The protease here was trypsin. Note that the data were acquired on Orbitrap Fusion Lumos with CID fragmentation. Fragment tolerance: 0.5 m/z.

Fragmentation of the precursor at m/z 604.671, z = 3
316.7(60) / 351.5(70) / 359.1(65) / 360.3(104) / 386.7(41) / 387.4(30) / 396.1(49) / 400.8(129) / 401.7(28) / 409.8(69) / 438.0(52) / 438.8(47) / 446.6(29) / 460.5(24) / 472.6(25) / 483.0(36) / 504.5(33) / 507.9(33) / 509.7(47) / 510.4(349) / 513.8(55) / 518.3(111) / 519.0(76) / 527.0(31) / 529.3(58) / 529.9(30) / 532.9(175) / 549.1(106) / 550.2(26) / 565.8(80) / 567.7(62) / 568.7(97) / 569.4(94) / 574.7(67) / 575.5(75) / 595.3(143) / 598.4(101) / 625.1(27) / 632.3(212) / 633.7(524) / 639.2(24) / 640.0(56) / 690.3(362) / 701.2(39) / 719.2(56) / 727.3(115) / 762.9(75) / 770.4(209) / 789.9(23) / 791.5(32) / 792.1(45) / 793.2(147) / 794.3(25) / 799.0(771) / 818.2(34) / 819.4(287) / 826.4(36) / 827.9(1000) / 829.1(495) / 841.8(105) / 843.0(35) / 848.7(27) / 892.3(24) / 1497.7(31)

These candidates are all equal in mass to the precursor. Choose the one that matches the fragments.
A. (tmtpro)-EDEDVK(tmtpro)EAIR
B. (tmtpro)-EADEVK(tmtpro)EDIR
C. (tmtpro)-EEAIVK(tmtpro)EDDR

The peptide is (tmtpro)-EDEDVK(tmtpro)EAIR (A).

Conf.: confident, 99%
Ions assigned: y3 359.1 | b5²⁺ 446.6 | y6²⁺ 510.4 | b2 549.1 | b2 M+1 550.2 | y8²⁺ 632.3 | y9²⁺ 690.3 | b7²⁺ 727.3 | b8²⁺ 762.9 | b4 793.2 | b4 M+1 794.3 | b9²⁺ 819.4 | b5 892.3